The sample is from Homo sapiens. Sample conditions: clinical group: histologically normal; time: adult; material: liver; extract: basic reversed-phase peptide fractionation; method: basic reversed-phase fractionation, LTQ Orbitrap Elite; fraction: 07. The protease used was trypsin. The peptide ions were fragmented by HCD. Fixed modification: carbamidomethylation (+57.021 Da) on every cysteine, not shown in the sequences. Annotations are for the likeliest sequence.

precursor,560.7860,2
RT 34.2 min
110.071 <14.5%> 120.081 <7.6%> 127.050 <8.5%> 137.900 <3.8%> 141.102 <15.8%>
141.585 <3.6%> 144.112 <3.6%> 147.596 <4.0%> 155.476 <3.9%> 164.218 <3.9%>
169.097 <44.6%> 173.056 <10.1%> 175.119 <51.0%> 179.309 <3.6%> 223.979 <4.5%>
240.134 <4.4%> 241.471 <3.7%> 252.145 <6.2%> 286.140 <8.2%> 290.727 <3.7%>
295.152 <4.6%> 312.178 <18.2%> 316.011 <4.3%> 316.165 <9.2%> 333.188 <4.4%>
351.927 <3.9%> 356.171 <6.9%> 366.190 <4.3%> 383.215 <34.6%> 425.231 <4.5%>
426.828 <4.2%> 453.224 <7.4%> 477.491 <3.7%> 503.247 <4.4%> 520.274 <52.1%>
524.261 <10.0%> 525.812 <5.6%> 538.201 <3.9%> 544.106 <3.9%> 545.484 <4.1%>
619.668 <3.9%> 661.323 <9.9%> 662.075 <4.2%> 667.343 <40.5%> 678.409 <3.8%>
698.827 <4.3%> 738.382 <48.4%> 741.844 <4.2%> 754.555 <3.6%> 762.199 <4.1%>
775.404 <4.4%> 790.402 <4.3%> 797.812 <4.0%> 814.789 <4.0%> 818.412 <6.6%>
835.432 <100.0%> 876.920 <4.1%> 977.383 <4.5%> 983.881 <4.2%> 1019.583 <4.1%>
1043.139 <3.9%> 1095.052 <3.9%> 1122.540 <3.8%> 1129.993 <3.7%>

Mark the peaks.
175.119 (y1 +R), 312.178 (y2 +H), 383.215 (y3 +A), 520.274 (y4 +H), 667.343 (y5 +F), 738.382 (y6 +A), 835.432 (y7 +P), 173.056 (b2 +GD), 286.140 (b3 +L), 295.152 (y2-NH3), 366.190 (y3-NH3), 503.247 (y4-NH3), 818.412 (y7-NH3), 141.102 (int. PA-CO), 169.097 (int. PA), 316.165 (int. PAF), 356.171 (int. AFH), 453.224 (int. PAFH), 524.261 (int. PAFHA), 661.323 (int. PAFHAH), 110.071 (Imm-H), 120.081 (Imm-F)

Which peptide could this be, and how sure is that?
1) GDLPAFHAHR - 99%